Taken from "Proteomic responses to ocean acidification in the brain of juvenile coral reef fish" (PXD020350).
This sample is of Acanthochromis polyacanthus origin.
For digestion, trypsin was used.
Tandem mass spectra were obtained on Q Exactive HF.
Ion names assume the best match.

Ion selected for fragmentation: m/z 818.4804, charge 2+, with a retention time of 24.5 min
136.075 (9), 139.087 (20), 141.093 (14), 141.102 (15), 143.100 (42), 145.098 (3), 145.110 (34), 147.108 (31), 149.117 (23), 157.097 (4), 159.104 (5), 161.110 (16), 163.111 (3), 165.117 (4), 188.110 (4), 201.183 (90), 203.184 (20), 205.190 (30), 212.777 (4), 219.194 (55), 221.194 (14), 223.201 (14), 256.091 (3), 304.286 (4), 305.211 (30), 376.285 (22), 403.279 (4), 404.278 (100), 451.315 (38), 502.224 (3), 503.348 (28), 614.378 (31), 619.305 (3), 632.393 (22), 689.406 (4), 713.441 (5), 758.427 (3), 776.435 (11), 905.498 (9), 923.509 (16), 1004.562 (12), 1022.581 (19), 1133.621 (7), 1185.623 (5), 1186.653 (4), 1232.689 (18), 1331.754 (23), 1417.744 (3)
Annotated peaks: 451.32 -> y1 +K(itraq8), 614.38 -> y2 +Y, 713.44 -> y3 +V, 1004.56 -> y6 +GSF, 1133.62 -> y7 +E, 1232.69 -> y8 +V, 404.28 -> b1 +(itraq8)-V, 503.35 -> b2 +V, 632.39 -> b3 +E, 689.41 -> b4 +G, 776.44 -> b5 +S, 923.51 -> b6 +F, 1022.58 -> b7 +V, 1185.62 -> b8 +Y, 758.43 -> b5-H2O, 905.50 -> b6-H2O, 376.29 -> a1, 136.08 -> imm. Y, 305.21 -> cleaved tag
What it could be:
* (itraq8)-VVEGSFVYK(itraq8) | confident
Modifications: an iTRAQ 8-plex tag on the N-terminus and an iTRAQ 8-plex tag on K9; Molecular formula: C63[13C]14H122N16[15N]2O20; Precursor error: -1.9 ppm; Bond coverage: 8 of 8; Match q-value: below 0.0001; Order not fixed by the main ion series: none